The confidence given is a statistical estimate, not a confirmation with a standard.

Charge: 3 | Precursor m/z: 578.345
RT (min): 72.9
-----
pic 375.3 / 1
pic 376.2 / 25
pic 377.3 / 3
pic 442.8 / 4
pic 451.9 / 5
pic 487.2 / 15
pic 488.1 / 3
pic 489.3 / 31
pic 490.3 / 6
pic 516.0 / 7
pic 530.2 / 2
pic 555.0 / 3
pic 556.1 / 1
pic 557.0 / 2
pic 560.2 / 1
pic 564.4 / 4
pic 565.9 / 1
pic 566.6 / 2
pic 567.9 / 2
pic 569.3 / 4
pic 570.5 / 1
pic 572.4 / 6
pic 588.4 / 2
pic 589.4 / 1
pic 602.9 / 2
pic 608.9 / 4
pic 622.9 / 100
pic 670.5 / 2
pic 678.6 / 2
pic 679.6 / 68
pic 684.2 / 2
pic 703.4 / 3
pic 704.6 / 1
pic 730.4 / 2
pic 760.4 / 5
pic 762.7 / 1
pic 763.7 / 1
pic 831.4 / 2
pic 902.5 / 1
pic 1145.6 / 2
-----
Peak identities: 376.2 (y1+), 489.3 (y2+), 588.4 (y3+), 703.4 (y4+), 760.4 (y5+), 730.4 (b5+), 487.2 (b8++), 516.0 (b9++), 1145.6 (b10+), 622.9 (b11++), 679.6 (b12++), 564.4 (b10-H2O++), 670.5 (b12-H2O++), 572.4 (p-H2O+++), 377.3 (y1+ 13C), 490.3 (y2+ 13C), 704.6 (y4+ 13C)
Candidates:
* [+229.1629]-TISQATAAGDVIK[+229.1629], probability 99%
Modified residues: a TMT 6/10/11-plex tag on the N-terminus and a TMT 6/10/11-plex tag on K13
Chemical formula: C70[13C]8H135N17[15N]2O24
Backbone bonds with an ion: 6 of 12
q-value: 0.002
Source protein: Cytochrome b-c1 complex subunit 2, mitochondrial (UQCRC2, P22695)
Protein positions: 340-352
Organism: Homo sapiens
Measured neutral mass: 1732.013 Da

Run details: Species sampled: Homo sapiens. Digestion: trypsin. Which instrument and fragmentation? Orbitrap Fusion and CID. MS2 resolution: low (0.5 m/z tolerance).